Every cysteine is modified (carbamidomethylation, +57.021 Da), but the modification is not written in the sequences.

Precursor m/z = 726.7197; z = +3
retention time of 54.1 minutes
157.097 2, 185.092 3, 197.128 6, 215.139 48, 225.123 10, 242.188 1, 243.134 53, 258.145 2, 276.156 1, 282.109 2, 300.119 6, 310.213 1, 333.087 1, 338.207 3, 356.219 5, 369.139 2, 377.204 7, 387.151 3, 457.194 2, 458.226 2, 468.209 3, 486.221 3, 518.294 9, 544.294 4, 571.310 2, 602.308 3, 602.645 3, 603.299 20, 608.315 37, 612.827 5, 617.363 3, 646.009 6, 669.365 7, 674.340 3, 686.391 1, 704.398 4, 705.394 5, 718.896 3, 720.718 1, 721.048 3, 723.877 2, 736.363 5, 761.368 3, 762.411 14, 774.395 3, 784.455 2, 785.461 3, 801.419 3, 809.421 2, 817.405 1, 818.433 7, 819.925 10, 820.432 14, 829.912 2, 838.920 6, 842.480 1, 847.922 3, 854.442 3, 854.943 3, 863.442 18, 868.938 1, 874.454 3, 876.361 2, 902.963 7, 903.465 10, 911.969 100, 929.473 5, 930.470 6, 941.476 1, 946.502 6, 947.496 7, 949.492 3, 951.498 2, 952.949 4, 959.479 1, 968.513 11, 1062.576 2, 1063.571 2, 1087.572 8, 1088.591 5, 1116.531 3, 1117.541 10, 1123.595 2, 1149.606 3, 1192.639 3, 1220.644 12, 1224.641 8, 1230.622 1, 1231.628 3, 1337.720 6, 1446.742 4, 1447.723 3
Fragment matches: 911.969 (y17++); 243.134 (b2); 215.139 (a2); 608.315 (y17+++); 603.299 (y5); 863.442 (y16++); 762.411 (y14++); 820.432 (y15++ iso1); 968.513 (y18++); 903.465 (y17-NH3++); 225.123 (b2-H2O); 819.925 (y15++); 1087.572 (y10); 1224.641 (y11); 377.204 (y3); 902.963 (y17-H2O++); 669.365 (y12++); 646.009 (y18+++); 300.119 (int. PSD); 1337.720 (y12); 612.827 (y11++); 356.219 (b3); 544.294 (y10++); 387.151 (int. PSDS); 718.896 (y13++); 338.207 (b3-H2O); 854.943 (y16-H2O++ iso1); 674.340 (y6); 874.454 (y8); 761.368 (y7); 854.442 (y16-H2O++); 486.221 (int. PSDSV); 185.092 (int. PS); 721.048 (prec-NH3+++); 157.097 (int. PS-CO); 457.194 (int. PETE); 282.109 (int. PSD-H2O); 258.145 (y2-H2O); 720.718 (prec-H2O+++); 276.156 (y2)
Plausible peptides:
* ELLPSDSVLHGRISAPETEK (confident, 99%)
Modifications: none; Formula: C94H156N26O33; Mass error: +2.0 ppm; Backbone bonds with an ion: 15 of 19; From protein: Zinc finger protein 827 (ZNF827, Q17R98); Position in protein: 779-798; Organism: Homo sapiens
Apparently also in the isolation window: KLPTSASVGCDIQNSVGSNIK, charge 3, m/z 725.71; its peaks: 242.188 (b2); 518.294 (y5); 617.363 (y6); 704.398 (y7); 784.455 (b8); 818.433 (y8); 946.502 (y9); 1116.531 (b11)

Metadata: Sample from Homo sapiens. Sample details: strain: U2OS; treatment: hydroxyurea; time: 2 h; extract: His10-SUMO-2 conjugate purification (denaturing). Proteins were proteolysed with trypsin. How were the ions fragmented? By HCD.